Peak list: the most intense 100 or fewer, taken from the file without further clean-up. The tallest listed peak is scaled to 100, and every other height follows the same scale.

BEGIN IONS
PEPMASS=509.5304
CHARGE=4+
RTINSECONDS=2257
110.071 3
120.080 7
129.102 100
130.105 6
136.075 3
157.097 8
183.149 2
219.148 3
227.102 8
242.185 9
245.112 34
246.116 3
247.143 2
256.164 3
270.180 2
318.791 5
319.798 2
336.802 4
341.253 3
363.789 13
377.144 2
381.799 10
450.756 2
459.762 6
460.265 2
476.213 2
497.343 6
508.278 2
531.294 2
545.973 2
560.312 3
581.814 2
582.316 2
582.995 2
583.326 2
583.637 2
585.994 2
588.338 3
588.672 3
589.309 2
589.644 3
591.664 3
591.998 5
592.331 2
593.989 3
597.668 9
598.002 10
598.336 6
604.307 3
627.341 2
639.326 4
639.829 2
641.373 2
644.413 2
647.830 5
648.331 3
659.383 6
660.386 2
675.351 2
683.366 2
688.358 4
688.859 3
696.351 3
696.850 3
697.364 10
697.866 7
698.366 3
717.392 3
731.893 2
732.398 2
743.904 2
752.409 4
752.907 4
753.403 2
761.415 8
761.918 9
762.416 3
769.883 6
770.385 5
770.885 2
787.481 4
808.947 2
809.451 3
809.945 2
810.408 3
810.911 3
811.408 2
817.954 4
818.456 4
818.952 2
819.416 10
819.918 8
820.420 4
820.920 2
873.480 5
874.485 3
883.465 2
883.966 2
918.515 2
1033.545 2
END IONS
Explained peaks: 245.11 is y2 +PE | 581.81 is y10 2+ | 639.33 is y11 2+ +D | 696.35 is y12 2+ +N | 769.88 is y13 2+ +F | 819.42 is y14 2+ +V | 883.47 is y15 2+ +K | 589.31 is y15 3+ | 157.10 is b2 +GV | 270.18 is b3 +I | 497.34 is b5 +KV | 644.41 is b6 +F | 873.48 is b8 +ND | 597.67 is b16 3+ | 227.10 is y2-H2O | 810.41 is y14-H2O 2+ | 810.91 is y14-NH3 2+ | 129.10 is a2 | 242.19 is a3 | 219.15 is VF-CO internal | 247.14 is VF internal | 341.25 is VIK internal | 377.14 is FND internal | 476.21 is VFND internal | 120.08 is imm F | 130.11 is a2 isotope | 246.12 is y2 isotope | 582.32 is y10 2+ isotope | 589.64 is y15 3+ isotope | 598.00 is b16 3+ isotope | 598.34 is b16 3+ 2nd isotope | 639.83 is y11 2+ isotope | 696.85 is y12 2+ isotope | 770.39 is y13 2+ isotope | 770.89 is y13 2+ 2nd isotope | 811.41 is y14-NH3 2+ isotope | 819.92 is y14 2+ isotope | 820.42 is y14 2+ 2nd isotope | 820.92 is y14 2+ 3rd isotope | 874.49 is b8 isotope | 883.97 is y15 2+ isotope
Sequence: GVIKVFNDMKVRKSSTPE
Reliability: secure, 99%
Mods: none
Molecular formula: C89H151N25O27S
Calculated mass: 2034.0932 Da
Mass error: -0.3 ppm
Intensity explained: 58%
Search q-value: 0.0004
Neutral mass: 2034.092 Da
Order taken from the database: G1-V2, M9-T16, P17-E18

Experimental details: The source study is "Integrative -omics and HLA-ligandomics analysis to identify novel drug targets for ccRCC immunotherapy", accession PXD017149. Sample organism: Homo sapiens. Recorded for this sample: material: tumor tissue; clinical group: clear cell renal cell carcinoma; extract: HLA class II peptides (Tü39 and L243 immunoprecipitation). Note that the peptides were measured with no protease digestion. Peptides were fragmented with HCD and the spectra were recorded on LTQ Orbitrap.